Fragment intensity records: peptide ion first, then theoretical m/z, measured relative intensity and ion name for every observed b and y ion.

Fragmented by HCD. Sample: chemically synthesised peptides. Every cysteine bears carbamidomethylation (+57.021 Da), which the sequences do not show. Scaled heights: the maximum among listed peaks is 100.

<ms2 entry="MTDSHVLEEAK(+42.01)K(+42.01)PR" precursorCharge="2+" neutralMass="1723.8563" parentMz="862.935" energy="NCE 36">
<productMz>175.12 233.10 272.17 442.28 572.21 671.28 683.42 812.46 941.51 1054.59 1153.66 1290.72</productMz>
<I>4.00 4.00 17.00 12.00 22.00 18.01 27.00 26.00 38.99 100.00 54.98 5.00</I>
<label>"y1" "b2" "y2" "y3" "b5" "b6" "y5" "y6" "y7" "y8" "y9" "y10"</label>
</ms2>

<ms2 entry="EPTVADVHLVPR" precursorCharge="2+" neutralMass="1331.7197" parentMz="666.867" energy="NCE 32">
<productMz>175.12 227.10 272.17 328.15 360.73 371.24 418.24 453.76 484.32 503.30 553.82 602.35 621.38 720.45 835.48 906.52 1005.58 1106.63 1203.68</productMz>
<I>14.00 3.00 66.99 3.00 6.00 27.00 3.00 14.00 31.01 12.00 10.00 17.00 58.98 48.00 62.01 100.00 21.00 30.00 2.00</I>
<label>"y1" "b2" "y2" "b3" "y6(2+)" "y3" "y7(2+)" "y8(2+)" "y4" "y9(2+)" "y10(2+)" "y11(2+)" "y5" "y6" "y7" "y8" "y9" "y10" "y11"</label>
</ms2>

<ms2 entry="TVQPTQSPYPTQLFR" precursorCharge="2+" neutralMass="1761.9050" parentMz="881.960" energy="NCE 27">
<productMz>175.12 201.12 322.19 329.18 426.23 435.27 511.28 527.28 554.79 563.33 618.82 655.34 664.38 669.35 717.87 742.37 761.43 781.90 924.49 1002.49 1021.55 1108.58 1236.64 1337.68 1434.74 1562.80</productMz>
<I>8.00 35.01 10.00 40.99 1.00 8.00 4.00 3.00 2.00 3.00 2.00 8.00 3.00 2.00 100.00 12.00 46.00 27.00 5.00 3.00 93.99 49.00 11.00 7.00 91.99 3.00</I>
<label>"y1" "b2" "y2" "b3" "b4" "y3" "y8(2+)" "b5" "y9(2+)" "y4" "y10(2+)" "b6" "y5" "y11(2+)" "y12(2+)" "b7" "y6" "y13(2+)" "y7" "b9" "y8" "y9" "y10" "y11" "y12" "y13"</label>
</ms2>

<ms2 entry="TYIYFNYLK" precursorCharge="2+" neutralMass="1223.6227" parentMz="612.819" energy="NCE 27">
<productMz>147.11 260.20 265.12 378.20 423.26 480.76 537.30 684.37 847.43 960.52 1123.58</productMz>
<I>5.00 2.00 75.98 12.00 3.00 4.00 7.00 27.00 85.01 100.00 5.00</I>
<label>"y1" "y2" "b2" "b3" "y3" "y7(2+)" "y4" "y5" "y6" "y7" "y8"</label>
</ms2>

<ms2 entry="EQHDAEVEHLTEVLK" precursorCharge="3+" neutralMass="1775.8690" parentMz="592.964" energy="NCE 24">
<productMz>147.11 258.11 420.25 534.31 538.23 589.36 634.35 691.86 702.44 709.81 759.35 760.39 815.89 839.50</productMz>
<I>15.38 15.38 23.07 7.69 15.38 23.07 15.38 38.45 23.07 15.38 15.38 100.00 15.38 15.38</I>
<label>"y1" "b2" "y7(2+)" "y9(2+)" "b9(2+)" "y5" "y11(2+)" "y12(2+)" "y6" "b12(2+)" "b13(2+)" "y13(2+)" "b14(2+)" "y7"</label>
</ms2>

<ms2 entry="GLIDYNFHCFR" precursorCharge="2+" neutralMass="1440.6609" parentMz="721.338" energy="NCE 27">
<productMz>171.11 175.12 284.20 322.19 399.22 482.22 522.23 579.74 619.28 636.28 692.83 766.35 880.39 960.46 1043.45 1120.49 1158.48 1267.56 1271.56</productMz>
<I>24.00 8.00 12.00 16.00 16.00 36.01 48.00 60.01 48.00 83.98 8.00 43.99 60.01 8.00 52.00 8.00 100.00 4.00 20.00</I>
<label>"b2" "y1" "b3" "y2" "b4" "y3" "y7(2+)" "y8(2+)" "y4" "y9(2+)" "y10(2+)" "y5" "y6" "b8" "y7" "b9" "y8" "b10" "y9"</label>
</ms2>

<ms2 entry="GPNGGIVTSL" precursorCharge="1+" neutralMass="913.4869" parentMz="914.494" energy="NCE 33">
<productMz>132.10 155.08 219.13 269.12 320.18 326.15 383.17 496.25 595.32 696.37</productMz>
<I>5.40 13.51 18.92 70.26 18.92 100.00 43.24 94.58 64.84 21.62</I>
<label>"y1" "b2" "y2" "b3" "y3" "b4" "b5" "b6" "b7" "b8"</label>
</ms2>

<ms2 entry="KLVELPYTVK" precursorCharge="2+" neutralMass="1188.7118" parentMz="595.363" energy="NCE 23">
<productMz>147.11 242.19 246.18 341.25 347.23 470.30 472.78 474.77 510.29 531.32 583.38 607.34 720.43 843.50 849.47 944.55 948.54 1043.61 1061.62</productMz>
<I>23.20 39.14 11.60 26.10 7.25 11.60 2.90 2.90 1.45 2.90 23.20 46.39 26.10 4.35 43.49 11.60 100.00 17.39 73.89</I>
<label>"y1" "b2" "y2" "b3" "y3" "b4" "b8(2+)" "y8(2+)" "y4" "y9(2+)" "b5" "y5" "y6" "b7" "y7" "b8" "y8" "b9" "y9"</label>
</ms2>

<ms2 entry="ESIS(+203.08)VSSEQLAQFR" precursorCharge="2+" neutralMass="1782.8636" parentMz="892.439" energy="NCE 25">
<productMz>175.12 217.08 322.19 330.17 450.25 521.28 582.80 634.37 762.43 891.47 978.50 1065.53 1164.60 1454.71</productMz>
<I>9.00 6.00 23.00 7.00 23.00 30.00 2.00 13.00 18.01 13.00 26.00 100.00 17.00 2.00</I>
<label>"y1" "b2" "y2" "b3" "y3" "y4" "y10(2+)" "y5" "y6" "y7" "y8" "y9" "y10" "y11"</label>
</ms2>

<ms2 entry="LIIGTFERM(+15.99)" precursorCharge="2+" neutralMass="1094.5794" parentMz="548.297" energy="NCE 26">
<productMz>166.05 227.18 322.15 340.26 350.16 397.28 435.21 451.20 491.75 498.33 598.27 699.31 756.33 869.42 930.54 982.50</productMz>
<I>2.00 75.98 2.00 8.00 3.00 3.00 41.99 6.00 4.00 1.00 13.00 14.00 70.02 100.00 2.00 3.00</I>
<label>"y1" "b2" "y2" "b3" "y5(2+)" "b4" "y7(2+)" "y3" "y8(2+)" "b5" "y4" "y5" "y6" "y7" "b8" "y8"</label>
</ms2>

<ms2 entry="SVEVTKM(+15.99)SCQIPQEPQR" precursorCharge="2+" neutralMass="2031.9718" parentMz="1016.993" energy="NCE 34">
<productMz>175.12 187.11 316.15 400.23 415.22 516.27 529.27 754.38 867.47 1155.56 1242.59 1389.62 1517.72</productMz>
<I>10.00 18.99 34.01 38.99 8.00 7.00 5.00 100.00 9.00 11.00 27.00 10.00 8.00</I>
<label>"y1" "b2" "b3" "y3" "b4" "b5" "y4" "y6" "y7" "y9" "y10" "y11" "y12"</label>
</ms2>